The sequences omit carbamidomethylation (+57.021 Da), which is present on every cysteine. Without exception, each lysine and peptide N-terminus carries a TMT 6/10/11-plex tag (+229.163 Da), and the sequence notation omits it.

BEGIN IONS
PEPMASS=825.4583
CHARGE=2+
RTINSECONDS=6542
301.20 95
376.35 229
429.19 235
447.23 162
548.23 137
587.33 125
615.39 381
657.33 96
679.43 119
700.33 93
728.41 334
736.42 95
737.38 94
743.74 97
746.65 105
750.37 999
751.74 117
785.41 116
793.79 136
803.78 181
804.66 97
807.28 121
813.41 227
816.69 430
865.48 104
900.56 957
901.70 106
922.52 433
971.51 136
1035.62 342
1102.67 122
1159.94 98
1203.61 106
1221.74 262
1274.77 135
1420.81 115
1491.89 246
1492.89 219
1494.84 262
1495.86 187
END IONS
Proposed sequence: AQWLGDAMTAK
Est. probability: 99%
PTMs: only the fixed ones
Chemical formula: C68[13C]8H122N16[15N]2O20S
Error: +0.5 ppm
Intensity explained: 71%
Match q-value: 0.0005
Source protein: Acyl-CoA-binding protein (PAPYR_375, A0ABQ8UVK1)
Residues: 20-30
Species: Paratrimastix pyriformis
Ion assignments: 750.37 (y5), 900.56 (b6), 922.52 (y7), 816.69 (parent-H2O++), 615.39 (b3), 1035.62 (y8), 728.41 (b4), 1221.74 (y9), 429.19 (b2), 376.35 (y1), 447.23 (y2), 548.23 (y3), 971.51 (b7), 1274.77 (b10), 587.33 (a3), 1102.67 (b8), 679.43 (y4), 785.41 (b5), 1203.61 (b9), 901.70 (b6 13C), 865.48 (y6), 301.20 (b1), 700.33 (a4)

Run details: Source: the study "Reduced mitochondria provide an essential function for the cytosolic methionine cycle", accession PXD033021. The sample comes from Paratrimastix pyriformis. Sample conditions: material: cells; tmt channels: differential centrifugation subcellular fractions (LOPIT). Proteins were subjected to digestion with trypsin. Spectra from Orbitrap Fusion, fragmentation method CID. Fragment m/z values are accurate only to about 0.5.